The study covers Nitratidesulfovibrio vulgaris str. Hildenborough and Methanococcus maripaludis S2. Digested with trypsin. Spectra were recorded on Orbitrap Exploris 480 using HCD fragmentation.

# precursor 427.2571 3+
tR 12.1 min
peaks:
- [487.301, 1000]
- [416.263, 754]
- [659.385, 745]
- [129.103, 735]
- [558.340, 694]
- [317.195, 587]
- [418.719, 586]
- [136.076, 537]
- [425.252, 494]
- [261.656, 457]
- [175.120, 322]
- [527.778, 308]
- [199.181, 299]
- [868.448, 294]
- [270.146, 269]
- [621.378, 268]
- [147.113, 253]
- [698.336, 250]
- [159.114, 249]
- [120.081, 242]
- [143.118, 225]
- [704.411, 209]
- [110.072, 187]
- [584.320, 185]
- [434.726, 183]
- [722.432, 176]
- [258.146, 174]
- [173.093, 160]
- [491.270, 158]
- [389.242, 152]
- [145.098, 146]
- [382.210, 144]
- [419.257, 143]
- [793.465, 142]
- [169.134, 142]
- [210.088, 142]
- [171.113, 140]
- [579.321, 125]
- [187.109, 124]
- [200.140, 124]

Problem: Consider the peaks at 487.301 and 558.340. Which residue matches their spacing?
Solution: The spacing comes out at 71.039. That corresponds to alanine (A), residue mass 71.037.

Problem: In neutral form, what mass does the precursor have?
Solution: First m/z − 1.00728, then × 3: 1278.749 Da.

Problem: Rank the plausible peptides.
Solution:
1) AKGPAPVTAAVAAR | firm, 99%

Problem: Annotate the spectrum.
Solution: 175.120 y1, 317.195 y3, 416.263 y4, 487.301 y5, 558.340 y6, 659.385 y7, 200.140 b2, 425.252 b5, 261.656 b6++, 621.378 b7, 793.465 b9, 704.411 b8-H2O, 143.118 int(AV-CO), 145.098 int(TA-CO), 171.113 int(AV), 173.093 int(TA)

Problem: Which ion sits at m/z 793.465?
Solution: The ion observed at m/z 793.465 is b9. It represents the first 9 residues (AKGPAPVTA), charge 1+.

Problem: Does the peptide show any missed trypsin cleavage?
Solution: The missed-cleavage count is 1, with no cut after K2.